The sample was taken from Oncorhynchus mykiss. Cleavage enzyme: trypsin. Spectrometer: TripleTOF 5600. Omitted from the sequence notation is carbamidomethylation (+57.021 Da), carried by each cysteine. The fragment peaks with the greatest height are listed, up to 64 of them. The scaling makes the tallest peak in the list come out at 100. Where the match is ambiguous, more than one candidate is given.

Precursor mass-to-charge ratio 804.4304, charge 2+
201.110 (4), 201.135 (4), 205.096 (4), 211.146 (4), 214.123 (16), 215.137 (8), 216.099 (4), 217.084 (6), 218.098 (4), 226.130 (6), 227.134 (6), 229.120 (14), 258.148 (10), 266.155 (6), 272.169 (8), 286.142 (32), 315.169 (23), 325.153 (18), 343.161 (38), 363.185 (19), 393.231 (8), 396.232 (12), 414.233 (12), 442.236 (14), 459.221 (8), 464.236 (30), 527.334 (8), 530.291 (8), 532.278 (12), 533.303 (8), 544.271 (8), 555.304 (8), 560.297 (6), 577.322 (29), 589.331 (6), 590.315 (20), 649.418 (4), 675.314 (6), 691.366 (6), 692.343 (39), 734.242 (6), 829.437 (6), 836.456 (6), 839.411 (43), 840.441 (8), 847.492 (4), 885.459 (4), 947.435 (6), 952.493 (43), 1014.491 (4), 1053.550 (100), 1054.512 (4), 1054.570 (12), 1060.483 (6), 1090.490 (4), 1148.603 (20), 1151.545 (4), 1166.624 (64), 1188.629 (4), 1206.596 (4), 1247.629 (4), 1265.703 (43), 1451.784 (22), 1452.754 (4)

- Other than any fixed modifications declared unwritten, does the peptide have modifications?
  No reportable modification.

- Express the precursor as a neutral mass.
  1606.846 Da, found by subtracting 1.00728 from the m/z and multiplying the difference by 2.

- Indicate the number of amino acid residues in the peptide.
  Peptide length = 15 residues.

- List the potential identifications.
  1) GVGEVLTLFDITSEK, probability 99%

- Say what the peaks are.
  1053.550 → y_9
1166.624 → y_10
952.493 → y_8
839.411 → y_7
1265.703 → y_11
692.343 → y_6
343.161 → b_4
286.142 → internal VGE
464.236 → y_4
577.322 → y_5
315.169 → a_4
1451.784 → y_13
1148.603 → y_10-H2O
363.185 → y_3
325.153 → b_4-H2O
229.120 → internal EV
442.236 → b_5
414.233 → a_5
258.148 → y_2-H2O
215.137 → internal LT
555.304 → b_6
675.314 → y_6-NH3
217.084 → internal SE
560.297 → y_5-NH3

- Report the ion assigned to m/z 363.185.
  m/z 363.185, ion y_3, the last 3 residues (SEK), charge 1+.

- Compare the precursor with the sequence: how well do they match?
  Compared with the calculated m/z (804.4300), the error amounts to +0.5 ppm.